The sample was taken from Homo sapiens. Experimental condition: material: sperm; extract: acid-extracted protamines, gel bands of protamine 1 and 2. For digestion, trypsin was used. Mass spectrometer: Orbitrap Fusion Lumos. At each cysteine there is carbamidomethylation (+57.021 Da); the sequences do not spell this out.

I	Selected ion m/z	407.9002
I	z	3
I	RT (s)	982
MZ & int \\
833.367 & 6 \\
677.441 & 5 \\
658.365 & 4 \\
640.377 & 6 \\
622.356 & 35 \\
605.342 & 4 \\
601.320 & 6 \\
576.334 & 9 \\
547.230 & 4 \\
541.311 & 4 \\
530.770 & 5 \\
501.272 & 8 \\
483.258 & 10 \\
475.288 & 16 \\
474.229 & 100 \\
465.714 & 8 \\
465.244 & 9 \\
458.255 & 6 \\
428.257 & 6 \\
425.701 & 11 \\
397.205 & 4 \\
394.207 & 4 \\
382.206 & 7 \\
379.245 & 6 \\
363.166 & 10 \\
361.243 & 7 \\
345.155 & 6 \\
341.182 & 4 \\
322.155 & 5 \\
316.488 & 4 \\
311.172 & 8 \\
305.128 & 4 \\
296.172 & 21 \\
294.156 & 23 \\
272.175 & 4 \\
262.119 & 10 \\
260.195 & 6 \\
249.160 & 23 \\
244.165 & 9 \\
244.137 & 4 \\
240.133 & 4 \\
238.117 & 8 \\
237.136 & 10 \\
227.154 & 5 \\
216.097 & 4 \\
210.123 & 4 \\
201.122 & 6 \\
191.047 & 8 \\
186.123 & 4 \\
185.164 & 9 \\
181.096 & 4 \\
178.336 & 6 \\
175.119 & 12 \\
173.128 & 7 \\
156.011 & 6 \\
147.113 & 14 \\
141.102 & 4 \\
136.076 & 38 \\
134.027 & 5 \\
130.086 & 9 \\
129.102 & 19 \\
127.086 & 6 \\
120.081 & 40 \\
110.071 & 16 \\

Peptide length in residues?
It contains 11 residues.

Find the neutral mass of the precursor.
Result 1220.679 Da; calc: (m/z − 1.00728) × 3.

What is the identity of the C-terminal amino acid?
Lysine, written K.

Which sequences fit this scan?
- EKAATVFNTLK [99%]

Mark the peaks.
m/z 147.11: y1
m/z 260.20: y2
m/z 361.24: y3
m/z 475.29: y4
m/z 622.36: y5
m/z 501.27: b5
m/z 129.10: y1-H2O
m/z 130.09: y1-NH3
m/z 458.26: y4-NH3
m/z 240.13: b2-H2O
m/z 311.17: b3-H2O
m/z 382.21: b4-H2O
m/z 483.26: b5-H2O
m/z 345.16: internal FNT-H2O
m/z 363.17: internal FNT
m/z 120.08: imm F

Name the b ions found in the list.
b5.

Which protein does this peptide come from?
Sperm equatorial segment protein 1 (SPESP1, Q6UW49), residues 325 to 335.